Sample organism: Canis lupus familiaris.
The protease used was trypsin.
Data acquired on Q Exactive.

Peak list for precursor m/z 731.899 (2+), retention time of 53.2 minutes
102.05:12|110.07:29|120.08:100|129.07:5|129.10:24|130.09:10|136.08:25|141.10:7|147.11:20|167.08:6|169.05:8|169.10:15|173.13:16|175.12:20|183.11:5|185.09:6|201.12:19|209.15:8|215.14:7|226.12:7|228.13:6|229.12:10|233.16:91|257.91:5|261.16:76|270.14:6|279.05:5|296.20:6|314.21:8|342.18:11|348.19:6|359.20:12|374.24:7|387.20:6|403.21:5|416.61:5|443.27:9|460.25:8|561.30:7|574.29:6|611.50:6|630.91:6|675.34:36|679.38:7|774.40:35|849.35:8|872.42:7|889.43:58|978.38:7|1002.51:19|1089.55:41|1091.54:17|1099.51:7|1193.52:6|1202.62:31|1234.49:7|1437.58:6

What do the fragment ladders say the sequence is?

The precursor appears at m/z 731.899 with charge 2+; its neutral mass is 1461.783 Da.

y series from the C-terminal end, starting value H2O + H+ (19.018):
y1 175.12: +156.10 = R
y3 359.20: +184.08 = maybe P + S; order not shown
y4 460.25: +101.05 = T
y5 574.29: +114.04 = N
y6 675.34: +101.05 = T
y7 774.40: +99.06 = V
y8 889.43: +115.03 = D
y9 1002.51: +113.08 = L/I
y10 1089.55: +87.04 = S
y11 1202.62: +113.07 = L/I
Step from the final y ion to the whole peptide (MH+): 260.17 = maybe F + L/I; order not shown

The b ions, taken from the N-terminus, build up from a proton (1.007):
b2 261.16: +260.15 = maybe F + L/I; order not shown
b3 374.24: +113.08 = L/I

So far the sequence reads {260.15}LSLDVTNT{184.08}R, with masses in place of the unread parts. L is written for L/I.

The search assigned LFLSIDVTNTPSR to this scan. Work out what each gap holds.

- LF: calculated 260.152, observed 260.15
- PS: calculated 184.085, observed 184.08
Calculated mass 1461.783 Da; observed 1461.783 Da.

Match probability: 99%
Matched peaks: 175.12: y1 | 359.20: y3 | 460.25: y4 | 574.29: y5 | 675.34: y6 | 774.40: y7 | 889.43: y8 | 1002.51: y9 | 1089.55: y10 | 1202.62: y11 | 261.16: b2 | 374.24: b3 | 342.18: y3-NH3 | 872.42: y8-NH3 | 443.27: b4-H2O | 233.16: a2 | 167.08: int(PS-H2O) | 173.13: int(LS-CO) | 183.11: int(LS-H2O) | 185.09: int(PS) | 201.12: int(LS) | 229.12: int(ID) | 296.20: int(LSI-H2O) | 314.21: int(LSI) | 348.19: int(FLS) | 120.08: F immonium